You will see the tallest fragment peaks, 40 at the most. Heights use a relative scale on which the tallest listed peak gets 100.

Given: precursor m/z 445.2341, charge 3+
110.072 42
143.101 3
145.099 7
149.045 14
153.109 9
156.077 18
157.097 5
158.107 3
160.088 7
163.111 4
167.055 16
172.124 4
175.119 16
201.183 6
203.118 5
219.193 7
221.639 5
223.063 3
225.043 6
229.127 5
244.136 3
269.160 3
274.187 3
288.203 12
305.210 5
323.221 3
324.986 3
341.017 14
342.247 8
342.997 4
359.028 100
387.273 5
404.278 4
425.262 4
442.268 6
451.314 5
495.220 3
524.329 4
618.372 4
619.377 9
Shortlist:
- HVEEVESVLHR, possible, 50%
Observed mass: 1332.680 Da
Ion assignments:
175.119: y1
425.262: y3
524.329: y4
495.220: b4
110.072: imm. H

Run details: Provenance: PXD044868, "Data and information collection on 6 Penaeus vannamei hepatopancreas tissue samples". Sample species: Penaeus vannamei. The sample: material: hepatopancreas; treatment: white spot syndrome virus infection; time: 12 h post infection. Protease used: trypsin. Run on Q Exactive HF.